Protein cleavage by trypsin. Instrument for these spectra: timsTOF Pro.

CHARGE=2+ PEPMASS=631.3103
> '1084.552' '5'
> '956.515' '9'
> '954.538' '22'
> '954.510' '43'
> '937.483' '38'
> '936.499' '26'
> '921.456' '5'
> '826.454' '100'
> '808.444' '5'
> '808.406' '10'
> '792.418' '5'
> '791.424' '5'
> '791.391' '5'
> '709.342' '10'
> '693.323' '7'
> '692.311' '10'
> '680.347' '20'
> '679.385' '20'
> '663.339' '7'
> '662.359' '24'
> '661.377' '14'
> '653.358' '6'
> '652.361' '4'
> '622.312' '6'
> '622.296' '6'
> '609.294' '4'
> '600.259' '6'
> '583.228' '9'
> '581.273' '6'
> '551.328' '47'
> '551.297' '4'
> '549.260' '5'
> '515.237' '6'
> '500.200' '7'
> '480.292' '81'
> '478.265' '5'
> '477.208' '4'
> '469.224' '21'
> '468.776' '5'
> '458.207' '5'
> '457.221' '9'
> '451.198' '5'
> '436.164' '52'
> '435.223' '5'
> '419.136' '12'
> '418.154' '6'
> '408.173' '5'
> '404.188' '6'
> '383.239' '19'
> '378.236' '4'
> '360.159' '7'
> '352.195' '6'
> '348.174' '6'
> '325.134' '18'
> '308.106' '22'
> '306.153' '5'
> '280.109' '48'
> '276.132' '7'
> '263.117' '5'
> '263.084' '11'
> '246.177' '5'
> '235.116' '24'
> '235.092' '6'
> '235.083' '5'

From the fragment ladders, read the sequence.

The precursor m/z of 631.3103 at charge 2+ translates to a neutral mass of 1260.606 Da.

y ions read from the C-terminal end; the starting point is water plus a proton (19.018):
y2 246.177: +227.159 = maybe K + V; order not shown
y3 383.239: +137.062 = H
y4 480.292: +97.053 = P
y5 551.328: +71.036 = A
y6 679.385: +128.057 = Q
y7 826.454: +147.069 = F
y8 954.510: +128.056 = Q
Last y -> MH+ (whole peptide): 307.10 = maybe C(+57.02) + F; order not shown

Stepping through the b ions from the N-terminus, beginning from a proton (1.007):
b2 308.106: +307.099 = maybe C(+57.02) + F; order not shown
b3 436.164: +128.058 = Q
b4 583.228: +147.064 = F

Partial sequence: <gap 307.099>QFQAPH<gap 227.159>.

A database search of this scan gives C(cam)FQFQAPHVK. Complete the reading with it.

307.099: C(cam)F, 307.099 by calculation
227.159: VK, 227.163 by calculation
Total: 1260.607 Da calculated, 1260.606 Da from the precursor.

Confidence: secure
Fragment ions: 246.177 y2 | 276.132 internal FQ | 280.109 a2 | 306.153 internal APH | 308.106 b2 | 383.239 y3 | 404.188 internal QFQ | 418.154 b3-H2O | 419.136 b3-NH3 | 436.164 b3 | 480.292 y4 | 551.297 y9++ | 551.328 y5 | 583.228 b4 | 662.359 y6-NH3 | 679.385 y6 | 826.454 y7 | 937.483 y8-NH3 | 954.510 y8 | 1084.552 y9-NH3